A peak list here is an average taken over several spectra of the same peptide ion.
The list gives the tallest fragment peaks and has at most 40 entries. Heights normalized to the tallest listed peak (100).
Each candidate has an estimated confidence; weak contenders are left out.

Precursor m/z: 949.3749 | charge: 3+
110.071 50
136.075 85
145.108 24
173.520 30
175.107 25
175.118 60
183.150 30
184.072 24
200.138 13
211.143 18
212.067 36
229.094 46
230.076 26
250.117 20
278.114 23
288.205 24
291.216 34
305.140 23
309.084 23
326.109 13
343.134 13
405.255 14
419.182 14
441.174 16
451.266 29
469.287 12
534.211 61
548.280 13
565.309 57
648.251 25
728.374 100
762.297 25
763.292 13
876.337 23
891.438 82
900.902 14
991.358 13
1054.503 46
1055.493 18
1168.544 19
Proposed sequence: [+144.1021]-C[+57.0215]NDNNNDDDDNNNNYYYNYLR [confident, 99%]
Modifications: an iTRAQ 4-plex tag on the N-terminus and carbamidomethylation on C1
Chemical formula: C113[13C]3H160N35[15N]O47S
Explained intensity: 73%
Backbone bonds with an ion: 15 of 20
Stretches of unproven order: D8-N13
Peak labels:
y1 +R	175.118
y2 +L	288.205
y3 +Y	451.266
y4 +N	565.309
y5 +Y	728.374
y6 +Y	891.438
y7 +Y	1054.503
y8 +N	1168.544
b1 +[+144.1021]-C[+57.0215]	305.140
b2 +N	419.182
b3 +D	534.211
b4 +N	648.251
b5 +N	762.297
b6 +N	876.337
b7 +D	991.358
y4-NH3	548.280
internal NN	229.094
internal ND	230.076
internal NY-CO	250.117
internal NY	278.114
internal NNN	343.134
internal NYY	441.174
immonium Y	136.075
cleaved tag	145.108
b5 iso1	763.292
y7 iso1	1055.493

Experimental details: Species of origin: Plasmodium falciparum. Fragmentation used: HCD.